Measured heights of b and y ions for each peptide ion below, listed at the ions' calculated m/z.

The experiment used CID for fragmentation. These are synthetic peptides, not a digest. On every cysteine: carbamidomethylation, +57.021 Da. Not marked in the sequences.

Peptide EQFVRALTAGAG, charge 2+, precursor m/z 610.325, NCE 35
204.098:13.4 (y3)
258.108:4.5 (b2)
275.135:19.4 (y4)
358.706:1.5 (y8^2)
376.183:49.2 (y5)
405.177:4.5 (b3)
422.737:3.0 (b7^2)
473.261:4.5 (b8^2)
481.775:3.0 (y10^2)
489.267:7.5 (y6)
504.245:7.5 (b4)
508.780:26.9 (b9^2)
537.291:31.3 (b10^2)
545.804:3.0 (y11^2)
560.304:13.4 (y7)
572.809:100.0 (b11^2)
660.346:7.5 (b5)
716.405:31.3 (y8)
731.383:7.5 (b6)
815.473:14.9 (y9)
844.468:61.2 (b7)
945.515:37.3 (b8)
962.542:26.9 (y10)
1016.552:38.8 (b9)
1073.574:4.5 (b10)

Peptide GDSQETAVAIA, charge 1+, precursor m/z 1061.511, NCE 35
517.189:1.0 (b5)
689.274:3.0 (b7)
788.342:19.0 (b8)
859.379:30.0 (b9)
972.463:100.0 (b10)

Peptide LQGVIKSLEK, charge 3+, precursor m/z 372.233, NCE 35
147.113:2.0 (y1)
242.150:13.0 (b2)
302.687:1.0 (y5^2)
359.229:3.0 (y6^2)
398.240:1.0 (b4)
408.763:2.0 (y7^2)
437.274:100.0 (y8^2)
476.271:6.0 (y4)
484.792:1.0 (b9^2)
501.303:31.0 (y9^2)
511.324:2.0 (b5)
604.366:1.0 (y5)

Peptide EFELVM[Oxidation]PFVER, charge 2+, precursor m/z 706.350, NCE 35
277.118:2.0 (b2)
304.162:9.0 (y2)
324.179:1.0 (y5^2)
397.697:2.0 (y6^2)
403.230:5.0 (y3)
406.161:8.0 (b3)
447.231:2.0 (y7^2)
503.773:6.0 (y8^2)
519.245:9.0 (b4)
550.298:3.0 (y4)
568.294:10.0 (y9^2)
618.313:23.0 (b5)
641.829:4.0 (y10^2)
647.351:94.0 (y5)
765.349:27.0 (b6)
794.387:100.0 (y6)
862.401:1.0 (b7)
893.455:41.0 (y7)
1006.539:18.0 (y8)
1009.470:3.0 (b8)
1108.538:8.0 (b9)
1135.582:6.0 (y9)
1237.581:3.0 (b10)

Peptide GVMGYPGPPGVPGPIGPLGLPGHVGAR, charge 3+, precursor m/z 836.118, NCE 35
432.246:3.9 (y9^2)
508.222:17.7 (b5)
537.314:2.0 (y11^2)
565.825:2.0 (y12^2)
662.297:2.0 (b7)
693.379:13.7 (y7)
747.931:21.6 (y16^2)
863.485:3.9 (y9)
874.502:2.0 (y19^2)
923.028:17.7 (y20^2)
951.539:7.8 (y21^2)
1000.065:100.0 (y22^2)
1012.492:5.9 (b11)
1081.597:3.9 (y23^2)
1110.108:5.9 (y24^2)

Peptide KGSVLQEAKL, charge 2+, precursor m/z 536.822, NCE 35
186.124:2.0 (b2)
243.158:2.0 (b5^2)
260.197:12.0 (y2)
331.234:26.0 (y3)
371.708:2.0 (b7^2)
372.224:6.0 (b4)
407.227:1.0 (b8^2)
460.277:5.0 (y4)
471.274:9.0 (b9^2)
485.308:9.0 (b5)
588.335:6.0 (y5)
613.367:9.0 (b6)
701.419:10.0 (y6)
742.409:52.0 (b7)
800.488:2.0 (y7)
813.446:100.0 (b8)
887.520:5.0 (y8)
941.541:10.0 (b9)
944.541:37.0 (y9)